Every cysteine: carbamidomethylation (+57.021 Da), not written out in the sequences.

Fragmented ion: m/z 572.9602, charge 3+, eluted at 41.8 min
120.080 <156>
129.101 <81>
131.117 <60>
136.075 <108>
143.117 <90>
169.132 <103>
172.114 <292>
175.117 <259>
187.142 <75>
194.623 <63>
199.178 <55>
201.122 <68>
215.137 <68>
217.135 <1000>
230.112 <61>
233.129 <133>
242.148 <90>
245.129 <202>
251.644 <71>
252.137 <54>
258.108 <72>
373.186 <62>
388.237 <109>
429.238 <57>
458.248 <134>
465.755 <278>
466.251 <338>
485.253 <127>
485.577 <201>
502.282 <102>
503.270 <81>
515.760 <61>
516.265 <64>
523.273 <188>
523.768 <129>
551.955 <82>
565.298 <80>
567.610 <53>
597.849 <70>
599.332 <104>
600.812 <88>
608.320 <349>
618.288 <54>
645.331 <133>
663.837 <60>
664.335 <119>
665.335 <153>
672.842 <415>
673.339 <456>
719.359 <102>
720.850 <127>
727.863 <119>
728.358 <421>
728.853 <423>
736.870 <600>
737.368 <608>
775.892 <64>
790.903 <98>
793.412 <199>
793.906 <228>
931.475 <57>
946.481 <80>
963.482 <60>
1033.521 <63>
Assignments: y1 +R (175.117) | y3 +GR (388.237) | y3²⁺ (194.623) | y4 +N (502.282) | y4²⁺ (251.644) | y8²⁺ (465.755) | y9²⁺ +D (523.273) | y11²⁺ +AV (608.320) | y12²⁺ +E (672.842) | y13²⁺ +Q (736.870) | y14²⁺ +L (793.412) | b2 +ML (245.129) | b3 +Q (373.186) | y4-NH3 (485.253) | y12-H2O²⁺ (663.837) | y12-NH3²⁺ (664.335) | y13-H2O²⁺ (727.863) | y13-NH3²⁺ (728.358) | a2 (217.135) | int SL (201.122) | int QE-CO (230.112) | int LQ (242.148) | int QE (258.108) | y12²⁺ 13C (673.339) | y13²⁺ 13C (737.368)
ID: MLQEAVDSLLDNGRR
Confidence: 99%
Could also be: -
PTMs: none; Elemental formula: C70H121N23O25S; Calculated monoisotopic mass: 1715.8625 Da; Mass error: -2.2 ppm; Matched intensity: 58%; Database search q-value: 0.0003; Measured neutral mass: 1715.859 Da; Stretches of unproven order: A5-V6, S8-D11, G13-R14

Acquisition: For digestion, trypsin was used. Mass spectrometer Orbitrap Exploris 480, fragmentation HCD.